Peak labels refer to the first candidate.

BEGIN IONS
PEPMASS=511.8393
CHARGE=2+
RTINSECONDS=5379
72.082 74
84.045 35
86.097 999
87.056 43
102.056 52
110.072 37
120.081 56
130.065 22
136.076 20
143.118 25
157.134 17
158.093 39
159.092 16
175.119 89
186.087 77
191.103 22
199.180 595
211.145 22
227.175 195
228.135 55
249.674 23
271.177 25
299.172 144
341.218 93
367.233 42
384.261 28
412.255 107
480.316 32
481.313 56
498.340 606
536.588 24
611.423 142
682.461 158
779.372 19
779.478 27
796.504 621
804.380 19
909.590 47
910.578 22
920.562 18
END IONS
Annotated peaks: [(175.119, "y1"), (498.340, "y4"), (249.674, "y4++"), (611.423, "y5"), (682.461, "y6"), (796.504, "y7"), (909.590, "y8"), (227.175, "b2"), (341.218, "b3"), (412.255, "b4"), (158.093, "y1-NH3"), (271.177, "y2-NH3"), (384.261, "y3-NH3"), (481.313, "y4-NH3"), (779.478, "y7-NH3"), (199.180, "a2"), (186.087, "internal NA"), (211.145, "internal IP"), (228.135, "internal LN"), (299.172, "internal LNA"), (86.097, "imm L/I"), (87.056, "imm N")]
Putative peptide: LLNAIPLLR (prob. 99%)
Chemical formula: C48H87N13O11
Monoisotopic mass: 1021.6648 Da
Precursor error: -0.7 ppm
Share of listed intensity explained: 88%
Bond coverage: 6 of 8
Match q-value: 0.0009

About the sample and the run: Organism of origin: Methylocystis hydrogenophila. Experimental condition: strain: SC2; material: cells. Proteins were digested with trypsin. The instrument was Q Exactive.